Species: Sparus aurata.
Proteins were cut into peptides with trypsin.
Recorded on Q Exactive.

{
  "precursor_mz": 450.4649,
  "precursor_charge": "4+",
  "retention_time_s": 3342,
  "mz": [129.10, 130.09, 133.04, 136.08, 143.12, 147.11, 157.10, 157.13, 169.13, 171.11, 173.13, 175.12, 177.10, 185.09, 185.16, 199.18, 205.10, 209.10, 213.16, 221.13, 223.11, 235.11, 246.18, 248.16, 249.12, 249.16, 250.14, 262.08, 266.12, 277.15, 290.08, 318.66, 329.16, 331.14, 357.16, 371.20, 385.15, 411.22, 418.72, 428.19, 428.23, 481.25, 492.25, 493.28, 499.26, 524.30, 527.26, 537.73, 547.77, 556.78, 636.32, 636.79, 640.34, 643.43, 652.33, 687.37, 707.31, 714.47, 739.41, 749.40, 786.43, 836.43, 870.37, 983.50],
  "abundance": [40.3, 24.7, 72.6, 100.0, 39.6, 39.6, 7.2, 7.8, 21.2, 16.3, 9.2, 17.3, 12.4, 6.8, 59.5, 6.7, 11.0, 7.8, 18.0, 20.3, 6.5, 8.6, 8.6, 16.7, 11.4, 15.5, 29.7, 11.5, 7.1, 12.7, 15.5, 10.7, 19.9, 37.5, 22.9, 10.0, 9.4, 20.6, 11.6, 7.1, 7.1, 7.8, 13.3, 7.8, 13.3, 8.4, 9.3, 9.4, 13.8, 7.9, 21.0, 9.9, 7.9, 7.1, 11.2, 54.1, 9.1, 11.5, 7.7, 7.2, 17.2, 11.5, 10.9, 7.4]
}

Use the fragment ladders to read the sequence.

A precursor at m/z 450.4649 with charge 4+ means a neutral mass of 1797.830 Da.

y-ion series, C-terminus onward, starting at 19.018 (water plus a proton):
y1 147.11: +128.09 = K
y3 371.20: +224.09 = perhaps H + S (order unknown)
y4 499.26: +128.06 = Q
y5 636.32: +137.06 = H
y6 749.40: +113.08 = L/I
y7 836.43: +87.03 = S
y8 983.50: +147.07 = F
Going from the last y ion to the whole peptide (MH+): 815.34 = an unread stretch

b ladder (N-terminus first), start = proton (1.007):
b2 171.11: +170.10 = perhaps A + V, or G + L/I (order unknown)
b3 331.14: +160.03 = C(+57.02)
b4 428.19: +97.05 = P
b5 527.26: +99.07 = V

Joining the ladders at b 527.26 and y 983.50: 289.09 = perhaps C(+57.02) + E (order unknown)

These singly charged ions give only part of the sequence: <170.10>C(cam)PV<289.09>FSLHQ<224.09>K. Leu and Ile weigh the same, so both are written L.

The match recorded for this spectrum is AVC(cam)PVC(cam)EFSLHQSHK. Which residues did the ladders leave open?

170.10: AV, 170.106 by calculation
289.09: C(cam)E, 289.073 by calculation
224.09: SH, 224.091 by calculation
Peptide mass: 1797.829 Da (calculated).

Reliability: high
Labelled peaks: 147.11 is y1, 371.20 is y3, 499.26 is y4, 636.32 is y5, 318.66 is y5^2, 749.40 is y6, 836.43 is y7, 418.72 is y7^2, 983.50 is y8, 492.25 is y8^2, 556.78 is y9^2, 636.79 is y10^2, 171.11 is b2, 331.14 is b3, 428.19 is b4, 527.26 is b5, 129.10 is y1-18, 130.09 is y1-17, 177.10 is y3-18^2, 481.25 is y4-18, 547.77 is y9-18^2, 143.12 is a2, 357.16 is internal-VC(cam)P, 133.04 is imm C(cam)